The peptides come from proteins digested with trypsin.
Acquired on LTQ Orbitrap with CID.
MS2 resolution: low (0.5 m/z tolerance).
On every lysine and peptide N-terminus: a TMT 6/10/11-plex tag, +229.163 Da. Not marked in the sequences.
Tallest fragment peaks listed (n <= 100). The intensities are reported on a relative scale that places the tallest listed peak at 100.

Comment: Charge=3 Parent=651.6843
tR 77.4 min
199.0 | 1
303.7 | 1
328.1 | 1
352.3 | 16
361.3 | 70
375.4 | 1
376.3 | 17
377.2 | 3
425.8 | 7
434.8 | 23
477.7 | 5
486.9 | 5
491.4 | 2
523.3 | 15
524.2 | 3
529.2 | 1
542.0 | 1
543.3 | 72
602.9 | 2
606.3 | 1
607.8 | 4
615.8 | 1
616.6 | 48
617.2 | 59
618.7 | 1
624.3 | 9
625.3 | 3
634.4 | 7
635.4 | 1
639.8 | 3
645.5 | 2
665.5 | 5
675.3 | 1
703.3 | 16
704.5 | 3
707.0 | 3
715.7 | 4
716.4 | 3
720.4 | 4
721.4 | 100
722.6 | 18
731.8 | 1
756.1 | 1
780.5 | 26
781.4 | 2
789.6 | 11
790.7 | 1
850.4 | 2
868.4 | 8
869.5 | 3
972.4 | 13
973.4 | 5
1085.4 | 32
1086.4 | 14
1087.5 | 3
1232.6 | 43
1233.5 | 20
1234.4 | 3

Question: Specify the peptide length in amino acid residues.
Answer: A total of 12 residues.

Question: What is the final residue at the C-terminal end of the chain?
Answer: That is lysine (K).

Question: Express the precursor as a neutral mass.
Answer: It comes to 1952.031 Da, via (m/z − 1.00728) × 3.

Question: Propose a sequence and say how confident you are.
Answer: FSYESELFPTFK, probability 0.99

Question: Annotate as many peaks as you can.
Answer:
ion	m/z
y4	721.4
b7^2	543.3
y4^2	361.3
b8^2	617.2
b8	1232.6
b7	1085.4
b11-18^2 or y11-17^2	780.5
y5^2	434.8
b8 isotope	1233.5
y4 isotope	722.6
y1	376.3
y4-18	703.3
y2	523.3
b7 isotope	1086.4
b6	972.4
b11^2	789.6
y3	624.3
y5	868.4
b9^2	665.5
b6^2	486.9
b6 isotope	973.4
b6-18^2	477.7
b10^2	715.7
b8-18^2	607.8
y4-18 isotope	704.5
y2 isotope	524.2
y3 isotope	625.3
y5 isotope	869.5
b10-18^2	707.0
y6^2	491.4

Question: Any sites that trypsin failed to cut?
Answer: No, none.